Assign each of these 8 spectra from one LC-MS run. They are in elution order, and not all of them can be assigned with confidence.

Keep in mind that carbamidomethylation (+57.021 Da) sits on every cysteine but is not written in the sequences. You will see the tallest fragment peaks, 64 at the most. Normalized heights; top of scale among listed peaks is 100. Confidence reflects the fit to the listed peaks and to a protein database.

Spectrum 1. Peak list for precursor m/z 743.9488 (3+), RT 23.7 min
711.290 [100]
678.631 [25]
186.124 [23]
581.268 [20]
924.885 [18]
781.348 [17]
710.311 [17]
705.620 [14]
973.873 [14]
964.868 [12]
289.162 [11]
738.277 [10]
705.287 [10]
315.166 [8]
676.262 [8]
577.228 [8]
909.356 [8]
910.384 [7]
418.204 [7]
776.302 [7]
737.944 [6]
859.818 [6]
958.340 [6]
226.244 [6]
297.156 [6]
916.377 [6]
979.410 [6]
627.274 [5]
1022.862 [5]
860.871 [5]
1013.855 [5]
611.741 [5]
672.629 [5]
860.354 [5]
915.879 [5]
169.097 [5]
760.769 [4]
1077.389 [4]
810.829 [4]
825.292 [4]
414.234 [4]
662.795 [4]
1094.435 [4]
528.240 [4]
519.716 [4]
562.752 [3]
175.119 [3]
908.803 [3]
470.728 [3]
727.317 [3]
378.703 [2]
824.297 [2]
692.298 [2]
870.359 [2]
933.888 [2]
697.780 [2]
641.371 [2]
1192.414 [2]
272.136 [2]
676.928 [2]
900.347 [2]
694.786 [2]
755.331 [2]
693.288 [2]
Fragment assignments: y1 (175.119) | y2 (289.162) | y3 (418.204) | y4 (581.268) | y5 (710.311) | y6 (781.348) | y7 (910.384) | y8 (1077.389) | y9 (1192.414) | y14(2+) (908.803) | y15(2+) (958.340) | y16(2+) (1022.862) | b2 (186.124) | b3 (315.166) | b4 (414.234) | b6 (641.371) | b7(2+) (378.703) | b9(2+) (519.716) | b10(2+) (577.228) | b13(2+) (760.769) | b14(2+) (825.292) | y2-NH3 (272.136) | y5-H2O (692.298) | y5-NH3 (693.288) | y8-H3PO4 (979.410) | y9-H3PO4 (1094.435) | y13-H3PO4(2+) (824.297) | y14-H3PO4(2+) (859.818) | y15-H3PO4(2+) (909.356) | y16-H3PO4(2+) (973.873) | y16-H2O(2+) (1013.855) | b2-NH3 (169.097) | b3-H2O (297.156) | b9-H3PO4(2+) (470.728) | b10-H3PO4(2+) (528.240) | b11-H3PO4(2+) (611.741) | b12-H3PO4(2+) (676.262) | b14-H3PO4(2+) (776.302) | precursor-H3PO4(3+) (711.290) | precursor-H2O(3+) (737.944) | precursor-NH3(3+) (738.277)
Putative IDs:
* GKEVARDS(ph)DDS(ph)EAEYENR (99%)
Intensity explained: 72%

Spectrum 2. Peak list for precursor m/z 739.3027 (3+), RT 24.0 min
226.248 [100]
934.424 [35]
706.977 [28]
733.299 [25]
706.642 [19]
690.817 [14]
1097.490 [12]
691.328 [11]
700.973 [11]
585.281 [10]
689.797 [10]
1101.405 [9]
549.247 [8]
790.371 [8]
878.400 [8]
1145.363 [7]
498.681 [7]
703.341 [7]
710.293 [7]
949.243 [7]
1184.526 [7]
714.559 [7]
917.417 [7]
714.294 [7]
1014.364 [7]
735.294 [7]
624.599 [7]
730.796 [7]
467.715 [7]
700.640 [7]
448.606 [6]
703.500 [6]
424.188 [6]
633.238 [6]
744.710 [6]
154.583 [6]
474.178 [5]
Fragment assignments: y7 (703.341) | y8 (790.371) | y10 (934.424) | y10(2+) (467.715) | y11 (1097.490) | y11(2+) (549.247) | y12 (1184.526) | b9-H3PO4(2+) (424.188) | b10-H2O (1014.364) | b11-H2O (1101.405) | precursor-H3PO4(3+) (706.642) | precursor-H2O(3+) (733.299) | precursor-H3PO4(3+) 13C (706.977)
Putative IDs:
* RS(ph)DSGFGGTSSYGSSGSHTSSK (40%)
* RSDS(ph)GFGGTSSYGSSGSHTSSK (35%)
* RSDSGFGGT(ph)SSYGSSGSHTSSK (5%)
The doubt is over which residue is modified.

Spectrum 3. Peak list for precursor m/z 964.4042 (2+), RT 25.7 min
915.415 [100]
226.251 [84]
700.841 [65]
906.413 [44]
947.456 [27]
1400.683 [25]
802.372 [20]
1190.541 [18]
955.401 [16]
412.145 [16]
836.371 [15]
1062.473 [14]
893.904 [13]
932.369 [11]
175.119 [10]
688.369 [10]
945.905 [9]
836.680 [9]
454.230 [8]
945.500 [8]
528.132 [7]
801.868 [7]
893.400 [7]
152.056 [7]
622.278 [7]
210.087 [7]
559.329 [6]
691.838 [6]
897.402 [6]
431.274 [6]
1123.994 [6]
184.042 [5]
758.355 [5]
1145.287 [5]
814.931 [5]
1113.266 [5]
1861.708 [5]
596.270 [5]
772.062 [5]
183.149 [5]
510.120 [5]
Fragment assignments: y1 (175.119) | y3 (431.274) | y4 (559.329) | y5 (688.369) | y8 (947.456) | y9 (1062.473) | y10 (1190.541) | y12 (1400.683) | y12(2+) (700.841) | y13(2+) (758.355) | y14(2+) (801.868) | b5 (528.132) | y12-H2O(2+) (691.838) | y15-H3PO4(2+) (836.371) | b5-H2O (510.120) | precursor-H3PO4(2+) (915.415) | precursor-H2O(2+) (955.401) | DPIQ internal (454.230)
Putative IDs:
* GTS(ph)SDPIQDGSDEQQKR (85%)
* GT(ph)SSDPIQDGSDEQQKR (10%)
The doubt is over which residue is modified.
Intensity explained: 54%

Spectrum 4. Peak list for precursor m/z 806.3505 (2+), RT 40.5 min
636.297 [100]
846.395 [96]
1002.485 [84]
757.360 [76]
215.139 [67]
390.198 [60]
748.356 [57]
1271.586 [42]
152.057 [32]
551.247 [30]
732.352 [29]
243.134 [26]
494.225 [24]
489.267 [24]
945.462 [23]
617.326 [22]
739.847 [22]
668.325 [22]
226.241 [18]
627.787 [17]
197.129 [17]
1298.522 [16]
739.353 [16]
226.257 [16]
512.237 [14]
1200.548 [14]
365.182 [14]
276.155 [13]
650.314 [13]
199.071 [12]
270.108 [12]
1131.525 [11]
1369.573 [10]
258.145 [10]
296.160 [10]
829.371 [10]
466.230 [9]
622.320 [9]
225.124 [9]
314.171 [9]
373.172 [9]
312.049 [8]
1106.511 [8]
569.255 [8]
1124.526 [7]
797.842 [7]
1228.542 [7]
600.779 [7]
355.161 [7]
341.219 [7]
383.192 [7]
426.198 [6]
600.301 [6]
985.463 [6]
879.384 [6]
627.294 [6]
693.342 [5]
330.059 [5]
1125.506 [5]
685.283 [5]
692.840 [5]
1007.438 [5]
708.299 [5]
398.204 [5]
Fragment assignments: y2 (276.155) | y3 (390.198) | y4 (489.267) | y5 (617.326) | y6 (732.352) | y7 (846.395) | y8 (945.462) | y9 (1002.485) | y10 (1131.525) | y11 (1298.522) | y12 (1369.573) | y12(2+) (685.283) | b2 (243.134) | b3 (314.171) | y2-H2O (258.145) | y3-NH3 (373.172) | y5-NH3 (600.301) | y7-NH3 (829.371) | y9-NH3 (985.463) | y11-H3PO4 (1200.548) | y11-H3PO4(2+) (600.779) | y12-H3PO4 (1271.586) | y12-H3PO4(2+) (636.297) | y13-H3PO4(2+) (692.840) | b2-H2O (225.124) | b3-H2O (296.160) | b4-H3PO4 (383.192) | b5-H3PO4 (512.237) | b6-H3PO4 (569.255) | b7-H3PO4 (668.325) | b11-H3PO4 (1124.526) | a2 (215.139) | precursor-H3PO4(2+) (757.360) | precursor-NH3(2+) (797.842) | y13-H3PO4(2+) 13C (693.342)
Putative IDs:
* EIAS(ph)EGVNDQVNEK (99%)
Intensity explained: 69%

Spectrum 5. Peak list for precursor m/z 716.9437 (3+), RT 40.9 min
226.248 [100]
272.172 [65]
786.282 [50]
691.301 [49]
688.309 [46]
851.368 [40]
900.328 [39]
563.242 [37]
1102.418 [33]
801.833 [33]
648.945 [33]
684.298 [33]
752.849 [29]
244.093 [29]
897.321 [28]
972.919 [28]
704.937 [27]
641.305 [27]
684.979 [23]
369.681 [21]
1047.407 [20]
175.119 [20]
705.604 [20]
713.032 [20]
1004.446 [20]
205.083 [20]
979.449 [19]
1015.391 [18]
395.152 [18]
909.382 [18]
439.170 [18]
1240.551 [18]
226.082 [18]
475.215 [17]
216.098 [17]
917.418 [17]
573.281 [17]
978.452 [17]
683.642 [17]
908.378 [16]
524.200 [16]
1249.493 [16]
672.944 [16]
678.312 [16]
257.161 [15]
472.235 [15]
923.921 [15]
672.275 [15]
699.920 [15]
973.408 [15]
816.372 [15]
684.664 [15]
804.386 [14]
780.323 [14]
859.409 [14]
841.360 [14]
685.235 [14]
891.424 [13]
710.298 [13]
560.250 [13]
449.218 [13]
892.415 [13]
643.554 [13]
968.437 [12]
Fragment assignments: y1 (175.119) | y2 (272.172) | y3 (439.170) | y6 (786.282) | y8 (1015.391) | y9 (1102.418) | y10 (1249.493) | b2 (257.161) | b5 (685.235) | b7 (900.328) | b8 (1047.407) | b8(2+) (524.200) | y4-H3PO4 (472.235) | y5-H3PO4 (573.281) | y6-H3PO4 (688.309) | y7-H3PO4 (816.372) | y7-NH3 (897.321) | y8-H3PO4 (917.418) | y9-H3PO4 (1004.446) | b8-H3PO4(2+) (475.215)
Putative IDs:
* KQS(ph)NM(ox)SQFSTQDTMS(ph)PR (90%)
* KQSNM(ox)S(ph)QFSTQDTMS(ph)PR (10%)
The doubt is over which residue is modified.
Intensity explained: 34%

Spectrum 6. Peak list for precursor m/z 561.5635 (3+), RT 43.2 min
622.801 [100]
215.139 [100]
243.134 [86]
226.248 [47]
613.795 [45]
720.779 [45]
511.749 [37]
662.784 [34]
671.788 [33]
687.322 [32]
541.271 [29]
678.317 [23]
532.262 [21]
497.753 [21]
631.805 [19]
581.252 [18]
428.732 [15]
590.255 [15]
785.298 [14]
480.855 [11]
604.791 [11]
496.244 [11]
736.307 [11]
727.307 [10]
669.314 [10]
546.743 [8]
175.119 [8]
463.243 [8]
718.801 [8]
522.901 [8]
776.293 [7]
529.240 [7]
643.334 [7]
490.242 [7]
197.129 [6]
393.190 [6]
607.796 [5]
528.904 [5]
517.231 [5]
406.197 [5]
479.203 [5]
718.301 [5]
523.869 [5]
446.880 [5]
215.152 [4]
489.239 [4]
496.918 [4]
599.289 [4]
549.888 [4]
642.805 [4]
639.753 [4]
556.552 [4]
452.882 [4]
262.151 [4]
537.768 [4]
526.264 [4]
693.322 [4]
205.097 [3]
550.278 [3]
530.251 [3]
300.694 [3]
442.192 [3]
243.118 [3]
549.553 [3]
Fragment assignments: y1 (175.119) | y2 (262.151) | y3 (393.190) | y4 (530.251) | y5 (643.334) | y7(2+) (428.732) | y11(2+) (720.779) | y11(3+) (480.855) | y12(2+) (785.298) | y12(3+) (523.869) | b2 (243.134) | b3 (406.197) | y8-H3PO4(2+) (463.243) | y9-H3PO4(2+) (546.743) | y10-H3PO4(2+) (590.255) | y11-H3PO4(2+) (671.788) | y12-H3PO4(2+) (736.307) | y12-H2O(2+) (776.293) | a2 (215.139) | precursor-H3PO4(3+) (528.904) | precursor-H3PO4(3+) 13C (529.240)
Putative IDs:
* LEYSS(ph)S(ph)GRLHMSR (95%)
Intensity explained: 41%

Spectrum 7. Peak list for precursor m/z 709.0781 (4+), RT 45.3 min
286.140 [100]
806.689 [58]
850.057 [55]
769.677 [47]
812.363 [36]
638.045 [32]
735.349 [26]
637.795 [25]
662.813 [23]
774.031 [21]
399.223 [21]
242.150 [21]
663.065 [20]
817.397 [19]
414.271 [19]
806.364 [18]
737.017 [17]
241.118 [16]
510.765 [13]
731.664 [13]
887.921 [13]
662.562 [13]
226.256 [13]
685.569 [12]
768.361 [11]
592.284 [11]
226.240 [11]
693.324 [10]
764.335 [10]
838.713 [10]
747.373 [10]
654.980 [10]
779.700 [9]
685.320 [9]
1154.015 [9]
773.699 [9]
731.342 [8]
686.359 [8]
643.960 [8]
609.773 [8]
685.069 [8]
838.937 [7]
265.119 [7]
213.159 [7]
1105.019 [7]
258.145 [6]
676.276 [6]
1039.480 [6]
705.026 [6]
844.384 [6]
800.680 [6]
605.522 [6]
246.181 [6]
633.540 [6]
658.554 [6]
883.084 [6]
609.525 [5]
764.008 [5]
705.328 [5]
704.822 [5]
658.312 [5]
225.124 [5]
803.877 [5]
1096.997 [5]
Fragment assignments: y2 (246.181) | y4 (414.271) | y9(2+) (510.765) | y11(2+) (658.312) | y13(2+) (735.349) | y14(2+) (803.877) | y16(2+) (887.921) | y16(3+) (592.284) | y18(3+) (654.980) | y19(2+) (1039.480) | y19(3+) (693.324) | y20(2+) (1096.997) | y20(3+) (731.664) | y21(2+) (1154.015) | y21(3+) (769.677) | y22(3+) (812.363) | y23(3+) (850.057) | y23(4+) (637.795) | y24(3+) (883.084) | y24(4+) (662.562) | b3 (286.140) | b4 (399.223) | y5-H3PO4(2+) (242.150) | y13-H3PO4(2+) (686.359) | y16-H3PO4(2+) (838.937) | y21-H3PO4(2+) (1105.019) | a3 (258.145) | precursor-NH3(4+) (704.822) | VL internal (213.159) | y23(4+) 13C (638.045) | y24(4+) 13C (662.813) | y24(4+) 13C2 (663.065)
Putative IDs:
* DAVLQNDDSTPAHPGKS(ph)PVRSS(ph)PAVK (85%)
* DAVLQNDDSTPAHPGKS(ph)PVRS(ph)SPAVK (15%)
The doubt is over which residue is modified.
Intensity explained: 62%

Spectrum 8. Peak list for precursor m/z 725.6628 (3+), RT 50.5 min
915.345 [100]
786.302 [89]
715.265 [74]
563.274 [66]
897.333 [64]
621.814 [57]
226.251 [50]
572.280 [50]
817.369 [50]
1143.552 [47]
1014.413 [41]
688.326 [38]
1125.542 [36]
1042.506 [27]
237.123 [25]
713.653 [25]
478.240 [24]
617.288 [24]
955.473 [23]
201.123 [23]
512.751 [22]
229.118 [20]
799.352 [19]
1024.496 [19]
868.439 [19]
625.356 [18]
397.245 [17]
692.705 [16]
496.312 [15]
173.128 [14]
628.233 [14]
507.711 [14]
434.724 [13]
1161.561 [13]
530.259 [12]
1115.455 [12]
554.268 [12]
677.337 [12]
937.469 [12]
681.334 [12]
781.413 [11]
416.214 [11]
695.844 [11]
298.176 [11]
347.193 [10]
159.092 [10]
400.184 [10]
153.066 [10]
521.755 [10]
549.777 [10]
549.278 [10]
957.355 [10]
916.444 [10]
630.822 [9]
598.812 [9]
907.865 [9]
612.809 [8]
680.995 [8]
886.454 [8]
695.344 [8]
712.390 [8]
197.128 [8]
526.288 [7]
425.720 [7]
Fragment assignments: y3 (347.193) | y5 (628.233) | y6 (715.265) | y7 (786.302) | y8 (915.345) | y9 (1014.413) | y9(2+) (507.711) | y10 (1115.455) | b2 (197.128) | b3 (298.176) | b4 (397.245) | b5 (496.312) | b6 (625.356) | b7 (712.390) | b9 (886.454) | b12 (1161.561) | y4-H3PO4 (416.214) | y5-H3PO4 (530.259) | y6-H3PO4 (617.288) | y7-H3PO4 (688.326) | y8-H3PO4 (817.369) | y8-H2O (897.333) | y9-H3PO4 (916.444) | b8-H2O (781.413) | b9-H2O (868.439) | b10-H2O (955.473) | b11-H2O (1042.506) | b12-H2O (1143.552) | TV-CO internal (173.128) | TV internal (201.123) | VE internal (229.118) | PTVVE internal (526.288)
Putative IDs:
* VPTVVESSSSSTVEASNS(ph)AEK (99%)
Intensity explained: 58%

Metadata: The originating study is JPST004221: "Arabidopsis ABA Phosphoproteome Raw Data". Organism: Arabidopsis thaliana. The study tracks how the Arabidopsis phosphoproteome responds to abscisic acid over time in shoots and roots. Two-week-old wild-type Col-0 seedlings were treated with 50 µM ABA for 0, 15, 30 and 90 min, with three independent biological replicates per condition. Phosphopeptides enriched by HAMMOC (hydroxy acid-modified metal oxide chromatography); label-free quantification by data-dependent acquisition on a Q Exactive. Recorded for this sample: strain: Col-0; genotype: wild type; material: root; treatment: abscisic acid (ABA); dose: 50 µM; time: 0 min; extract: phosphopeptide enrichment (HAMMOC). Digestion: trypsin. Spectra were recorded on Q Exactive using HCD fragmentation.